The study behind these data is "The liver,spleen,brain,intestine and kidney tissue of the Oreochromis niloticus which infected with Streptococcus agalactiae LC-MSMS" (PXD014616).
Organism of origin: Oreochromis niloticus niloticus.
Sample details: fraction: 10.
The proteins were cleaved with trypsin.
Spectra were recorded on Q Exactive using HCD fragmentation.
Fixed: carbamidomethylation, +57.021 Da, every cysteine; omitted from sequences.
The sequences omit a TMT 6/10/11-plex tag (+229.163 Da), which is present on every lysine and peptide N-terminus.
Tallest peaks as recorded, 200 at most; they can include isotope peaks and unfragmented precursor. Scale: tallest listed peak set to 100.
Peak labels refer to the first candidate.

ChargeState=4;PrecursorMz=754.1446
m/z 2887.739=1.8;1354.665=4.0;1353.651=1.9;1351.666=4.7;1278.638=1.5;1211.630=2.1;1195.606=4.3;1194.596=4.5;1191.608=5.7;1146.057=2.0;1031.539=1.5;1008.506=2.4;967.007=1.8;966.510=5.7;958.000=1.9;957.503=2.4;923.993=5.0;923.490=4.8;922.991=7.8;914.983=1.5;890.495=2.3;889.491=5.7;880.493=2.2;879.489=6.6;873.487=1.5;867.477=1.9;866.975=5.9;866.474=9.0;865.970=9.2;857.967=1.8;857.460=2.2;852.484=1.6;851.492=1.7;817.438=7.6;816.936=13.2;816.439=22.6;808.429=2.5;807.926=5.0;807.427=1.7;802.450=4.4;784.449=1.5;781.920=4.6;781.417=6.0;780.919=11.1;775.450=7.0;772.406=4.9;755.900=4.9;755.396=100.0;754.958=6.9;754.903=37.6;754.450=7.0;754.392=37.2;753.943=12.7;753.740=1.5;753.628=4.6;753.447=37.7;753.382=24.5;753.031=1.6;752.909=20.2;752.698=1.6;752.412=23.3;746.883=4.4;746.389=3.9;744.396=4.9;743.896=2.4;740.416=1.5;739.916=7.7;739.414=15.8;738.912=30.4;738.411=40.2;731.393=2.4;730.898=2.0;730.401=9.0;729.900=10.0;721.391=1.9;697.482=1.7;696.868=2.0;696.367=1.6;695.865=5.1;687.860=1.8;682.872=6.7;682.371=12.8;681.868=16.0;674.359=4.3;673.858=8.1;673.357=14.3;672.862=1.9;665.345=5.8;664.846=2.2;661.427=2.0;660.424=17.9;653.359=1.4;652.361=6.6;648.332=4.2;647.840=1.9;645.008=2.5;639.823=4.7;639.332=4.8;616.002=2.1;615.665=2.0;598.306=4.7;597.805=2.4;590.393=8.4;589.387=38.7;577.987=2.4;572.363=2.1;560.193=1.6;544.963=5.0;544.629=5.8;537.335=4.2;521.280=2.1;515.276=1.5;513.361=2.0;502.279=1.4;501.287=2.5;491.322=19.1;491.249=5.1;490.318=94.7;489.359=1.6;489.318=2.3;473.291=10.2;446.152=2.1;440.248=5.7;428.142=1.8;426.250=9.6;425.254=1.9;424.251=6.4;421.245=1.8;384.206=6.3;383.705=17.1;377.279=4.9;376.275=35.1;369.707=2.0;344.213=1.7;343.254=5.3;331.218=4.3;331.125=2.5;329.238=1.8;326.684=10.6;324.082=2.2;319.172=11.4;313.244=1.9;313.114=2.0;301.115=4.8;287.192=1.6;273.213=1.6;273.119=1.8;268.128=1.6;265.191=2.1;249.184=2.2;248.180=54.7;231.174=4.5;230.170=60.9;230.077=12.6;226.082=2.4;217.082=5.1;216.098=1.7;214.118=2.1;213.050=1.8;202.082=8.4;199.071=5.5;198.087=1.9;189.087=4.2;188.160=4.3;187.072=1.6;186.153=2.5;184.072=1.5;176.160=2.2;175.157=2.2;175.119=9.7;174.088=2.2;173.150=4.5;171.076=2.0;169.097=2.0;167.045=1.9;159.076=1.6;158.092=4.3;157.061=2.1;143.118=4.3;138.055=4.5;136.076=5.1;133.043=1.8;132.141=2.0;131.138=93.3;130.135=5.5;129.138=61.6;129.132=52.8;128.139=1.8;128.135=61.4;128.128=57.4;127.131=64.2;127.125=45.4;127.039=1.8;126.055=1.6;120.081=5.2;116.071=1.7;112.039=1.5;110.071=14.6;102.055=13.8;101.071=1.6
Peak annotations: y1 376.275, y2 490.318, y3 589.387, y4 660.424, y5 775.450, y6 889.491, y22++++ 648.332, b1 287.192, b2 424.251, b3 537.335, b4 652.361, b4++ 326.684, b5++ 383.705, b6 879.489, b6++ 440.248, b9 1194.596, b9++ 597.805, y2-NH3 473.291, y3-NH3 572.363, a6 851.492, internal NDA 301.115, internal NSE-H2O 313.114, internal NSE 331.125, internal SEND 446.152, imm. E 102.055, imm. H 110.071, whole tag 230.170, reporter 127.125, reporter 127.131, reporter 128.128, reporter 128.135, reporter 128.139, reporter 129.132, reporter 129.138, reporter 130.135, reporter 131.138, reporter isotope 132.141, whole tag isotope 231.174, y1 isotope 377.279, b5++ isotope 384.206, b2 isotope 425.254, y2 isotope 491.322, y3 isotope 590.393, b4 isotope 653.359, y4 isotope 661.427, b6 isotope 880.493, y6 isotope 890.495, b9 isotope 1195.606
Best match: GHLDNISNNM[Oxidation]LIGAVNSENDAVNK
Estimated confidence: 99%
Mods: oxidation on M10
Chemical formula: C120[13C]8H211N35[15N]2O44S
Theoretical neutral mass: 3012.5340 Da
Cleavages seen: 13 of 23
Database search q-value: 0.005
Protein: Aconitate hydratase, mitochondrial (ACO2, A0A669B5M5)
Position in protein: 661-684
Observed mass: 3012.549 Da